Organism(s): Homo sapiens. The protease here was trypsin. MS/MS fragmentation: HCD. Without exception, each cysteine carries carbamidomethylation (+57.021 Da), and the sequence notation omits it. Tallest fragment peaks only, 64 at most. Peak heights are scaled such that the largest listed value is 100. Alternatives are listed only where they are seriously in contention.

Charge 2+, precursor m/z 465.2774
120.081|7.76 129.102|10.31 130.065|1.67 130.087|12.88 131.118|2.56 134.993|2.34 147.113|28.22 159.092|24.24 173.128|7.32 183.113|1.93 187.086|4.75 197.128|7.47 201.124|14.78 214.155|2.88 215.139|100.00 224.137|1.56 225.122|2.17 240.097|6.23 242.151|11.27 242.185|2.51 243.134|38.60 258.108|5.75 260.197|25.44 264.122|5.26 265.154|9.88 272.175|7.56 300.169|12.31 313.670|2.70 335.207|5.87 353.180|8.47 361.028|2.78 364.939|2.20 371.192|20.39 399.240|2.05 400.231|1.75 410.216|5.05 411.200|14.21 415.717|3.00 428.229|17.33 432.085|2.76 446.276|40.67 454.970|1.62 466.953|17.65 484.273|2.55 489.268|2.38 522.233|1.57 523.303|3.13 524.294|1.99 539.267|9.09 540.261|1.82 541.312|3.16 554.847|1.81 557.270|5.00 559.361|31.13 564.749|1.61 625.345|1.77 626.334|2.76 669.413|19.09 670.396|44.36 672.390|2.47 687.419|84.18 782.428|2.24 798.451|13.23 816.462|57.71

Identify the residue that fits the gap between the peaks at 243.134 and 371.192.
Here the gap is 128.058, a match for glutamine (Q) with its residue mass of 128.059.

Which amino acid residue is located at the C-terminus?
K (lysine).

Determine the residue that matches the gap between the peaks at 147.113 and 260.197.
A gap of 113.084 fits leucine or isoleucine (L/I), residue mass 113.084.

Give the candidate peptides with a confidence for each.
LQ[Deamidated]QLWLK - 0.99

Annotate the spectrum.
215.139: a2+
687.419: y5+
816.462: y6+
670.396: y5-NH3+
446.276: y3+
243.134: b2+
559.361: y4+
147.113: y1+
260.197: y2+
159.092: W immonium
371.192: b3+
428.229: int(QLW)
130.087: y1-NH3+
300.169: int(LW)
242.151: int(QL)
129.102: y1-H2O+
353.180: b3-H2O+
272.175: int(LW-CO)
258.108: int(Q[Deamidated]Q)
557.270: int(Q[Deamidated]QLW)
541.312: int(QLWL)
214.155: int(QL-CO)
484.273: b4+
242.185: y2-H2O+
225.122: b2-H2O+

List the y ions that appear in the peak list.
y1, y2, y3, y4, y5 and y6.

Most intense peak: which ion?
m/z 215.139 is assigned as a2+, that is, the first 2 residues (LQ), charge 1+, minus CO.